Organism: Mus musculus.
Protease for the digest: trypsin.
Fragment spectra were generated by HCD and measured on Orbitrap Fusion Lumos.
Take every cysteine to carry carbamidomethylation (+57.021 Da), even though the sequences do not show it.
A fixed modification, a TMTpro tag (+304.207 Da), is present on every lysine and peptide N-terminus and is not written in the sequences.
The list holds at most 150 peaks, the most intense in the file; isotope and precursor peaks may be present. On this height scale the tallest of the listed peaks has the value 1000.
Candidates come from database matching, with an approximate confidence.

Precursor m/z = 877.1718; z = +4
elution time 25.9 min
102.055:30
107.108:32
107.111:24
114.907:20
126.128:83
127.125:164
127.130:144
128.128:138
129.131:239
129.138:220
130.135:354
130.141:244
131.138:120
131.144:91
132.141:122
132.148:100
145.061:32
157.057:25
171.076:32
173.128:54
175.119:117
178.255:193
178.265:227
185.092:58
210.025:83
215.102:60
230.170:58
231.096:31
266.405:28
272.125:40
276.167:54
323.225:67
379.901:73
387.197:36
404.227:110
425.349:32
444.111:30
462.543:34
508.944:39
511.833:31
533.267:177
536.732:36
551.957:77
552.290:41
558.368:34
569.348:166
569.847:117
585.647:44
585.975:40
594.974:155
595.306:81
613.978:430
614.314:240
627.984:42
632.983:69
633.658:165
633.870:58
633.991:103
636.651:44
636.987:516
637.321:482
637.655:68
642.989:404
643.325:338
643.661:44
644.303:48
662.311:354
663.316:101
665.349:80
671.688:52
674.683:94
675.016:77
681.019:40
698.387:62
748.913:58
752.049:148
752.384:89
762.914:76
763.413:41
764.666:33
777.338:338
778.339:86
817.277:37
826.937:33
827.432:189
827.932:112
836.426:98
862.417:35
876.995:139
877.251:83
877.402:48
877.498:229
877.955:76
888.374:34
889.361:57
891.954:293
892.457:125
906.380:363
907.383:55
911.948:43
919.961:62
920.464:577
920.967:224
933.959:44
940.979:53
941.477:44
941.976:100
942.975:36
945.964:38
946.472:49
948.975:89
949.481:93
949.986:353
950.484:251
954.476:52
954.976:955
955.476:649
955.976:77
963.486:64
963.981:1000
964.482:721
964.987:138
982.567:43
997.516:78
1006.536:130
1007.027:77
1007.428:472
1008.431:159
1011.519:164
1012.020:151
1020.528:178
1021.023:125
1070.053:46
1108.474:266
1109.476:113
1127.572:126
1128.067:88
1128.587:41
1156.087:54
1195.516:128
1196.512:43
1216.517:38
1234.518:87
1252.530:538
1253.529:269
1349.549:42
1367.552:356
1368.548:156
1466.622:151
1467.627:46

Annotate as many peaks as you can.
mz,ion
175.119,y1 +R
276.167,y2 +T
404.227,y3 +Q
533.267,y4 +E
662.311,y5 +E
777.338,y6 +D
906.380,y7 +E
1007.428,y8 +T
1108.474,y9 +T
1195.516,y10 +S
1252.530,y11 +G
1367.552,y12 +N(deam)
1466.622,y13 +V
511.833,b3^2 +KRE
569.348,b4^2 +D
379.901,b4^3
633.870,b5^2 +E
698.387,b6^2 +E
762.914,b7^2 +E
508.944,b7^3
827.432,b8^2 +E
551.957,b8^3
891.954,b9^2 +E
594.974,b9^3
920.464,b10^2 +G
613.978,b10^3
963.981,b11^2 +S
642.989,b11^3
1020.528,b12^2 +I
1070.053,b13^2 +V
1127.572,b14^2 +N(deam)
752.049,b14^3
1156.087,b15^2 +G
387.197,y3-NH3
644.303,y5-H2O
888.374,y7-H2O
889.361,y7-NH3
1234.518,y11-H2O
1349.549,y12-H2O
911.948,b10-NH3^2
954.976,b11-H2O^2
1011.519,b12-H2O^2
145.061,GS internal
215.102,VN(deam) internal
231.096,TE internal
272.125,VN(deam)G internal
102.055,immonium E
126.128,reporter ion
127.125,reporter ion
127.130,reporter ion
128.128,reporter ion
129.131,reporter ion
129.138,reporter ion
130.135,reporter ion
130.141,reporter ion
131.138,reporter ion
131.144,reporter ion
132.141,reporter ion
132.148,reporter ion
552.290,b8^3 M+1
569.847,b4^2 M+1
595.306,b9^3 M+1
614.314,b10^3 M+1
643.325,b11^3 M+1
643.661,b11^3 M+2
663.316,y5 M+1
752.384,b14^3 M+1
763.413,b7^2 M+1
778.339,y6 M+1
827.932,b8^2 M+1
892.457,b9^2 M+1
907.383,y7 M+1
920.967,b10^2 M+1
955.476,b11-H2O^2 M+1
955.976,b11-H2O^2 M+2
964.482,b11^2 M+1
964.987,b11^2 M+2
1008.431,y8 M+1
1012.020,b12-H2O^2 M+1
1021.023,b12^2 M+1
1109.476,y9 M+1
1128.067,b14^2 M+1
1196.512,y10 M+1
1253.529,y11 M+1
1368.548,y12 M+1
1467.627,y13 M+1

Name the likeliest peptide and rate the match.
#1 KREDEEEEEGSIVN(deam)GSTTEDEEQTR (confidence 99%)

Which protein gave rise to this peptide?
Nexilin (Nexn, Q7TPW1), residues 485 to 509.

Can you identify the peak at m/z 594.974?
Peak m/z 594.974 -> b9^3: the first 9 residues (KREDEEEEE), charge 3+.

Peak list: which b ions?
b3, b4, b5, b6, b7, b8, b9, b10, b11, b12, b13, b14 and b15.

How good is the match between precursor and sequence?
The error is +3.1 ppm relative to the theoretical m/z of 877.1691.